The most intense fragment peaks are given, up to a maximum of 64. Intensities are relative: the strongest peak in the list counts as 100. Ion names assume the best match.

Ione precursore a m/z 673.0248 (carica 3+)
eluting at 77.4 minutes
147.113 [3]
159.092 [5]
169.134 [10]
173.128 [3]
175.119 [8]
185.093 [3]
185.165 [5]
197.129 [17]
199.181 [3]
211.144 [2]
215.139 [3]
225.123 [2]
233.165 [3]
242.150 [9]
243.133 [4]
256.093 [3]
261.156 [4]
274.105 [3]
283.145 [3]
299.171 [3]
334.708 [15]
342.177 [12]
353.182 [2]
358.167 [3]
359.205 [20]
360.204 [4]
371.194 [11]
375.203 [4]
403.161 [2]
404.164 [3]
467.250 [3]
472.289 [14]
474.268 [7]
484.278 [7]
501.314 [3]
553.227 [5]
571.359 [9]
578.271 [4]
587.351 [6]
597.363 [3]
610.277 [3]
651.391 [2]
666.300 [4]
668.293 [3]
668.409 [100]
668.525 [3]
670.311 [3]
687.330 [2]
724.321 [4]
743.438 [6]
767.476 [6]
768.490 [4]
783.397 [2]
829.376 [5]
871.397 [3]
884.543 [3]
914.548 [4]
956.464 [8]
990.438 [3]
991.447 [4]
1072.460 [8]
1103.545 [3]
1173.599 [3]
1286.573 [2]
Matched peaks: 668.409 y6; 359.205 y3; 197.129 internal VP; 334.708 y6(2+); 472.289 y4; 342.177 y3-NH3; 371.194 b3; 169.134 internal VP-CO; 571.359 y5; 242.150 b2; 956.464 b8; 175.119 y1; 484.278 b4; 767.476 y7; 243.133 internal EI; 914.548 y8; 215.139 internal EI-CO; 185.093 internal PS; 597.363 b5; 467.250 b4-NH3; 651.391 y6-NH3; 211.144 internal IP; 225.123 b2-NH3; 353.182 b3-H2O
Call: IQEILEDDFFVPVIPSR [0.99]
Calculated monoisotopic mass: 2016.0568 Da
Intensity explained: 65%
Bonds covered: 12 of 16
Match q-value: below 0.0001
Neutral mass: 2016.053 Da
Residues the ladder does not order: I1-Q2, E6-D8, P15-S16

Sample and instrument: The digest was prepared with trypsin. How were the ions fragmented? By HCD.